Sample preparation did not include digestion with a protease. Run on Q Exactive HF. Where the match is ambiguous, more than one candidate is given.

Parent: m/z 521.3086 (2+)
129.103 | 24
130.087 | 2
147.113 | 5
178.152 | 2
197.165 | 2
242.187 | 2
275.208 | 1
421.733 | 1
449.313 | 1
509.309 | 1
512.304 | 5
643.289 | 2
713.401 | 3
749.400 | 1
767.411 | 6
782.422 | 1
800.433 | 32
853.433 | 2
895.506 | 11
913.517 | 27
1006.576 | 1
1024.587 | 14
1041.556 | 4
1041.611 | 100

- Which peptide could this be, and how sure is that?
  KLSGFSFKK
ID confidence: firm, 99%

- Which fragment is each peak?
  y1-H2O	129.103
y1-NH3	130.087
y1	147.113
b2	242.187
y2	275.208
y4	509.309
prec-H2O++	512.304
y6	713.401
b7-H2O	749.400
b7	767.411
y7-H2O	782.422
y7	800.433
b8	895.506
y8	913.517
prec	1041.611

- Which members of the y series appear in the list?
  y1, y2, y4, y6, y7 and y8.

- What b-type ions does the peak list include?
  b2, b7 and b8.

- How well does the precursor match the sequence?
  With a calculated m/z of 521.3082, the error comes to +0.7 ppm.

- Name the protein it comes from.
  Myristoylated alanine-rich C-kinase substrate (MARCKS, P29966), residues 165 to 173.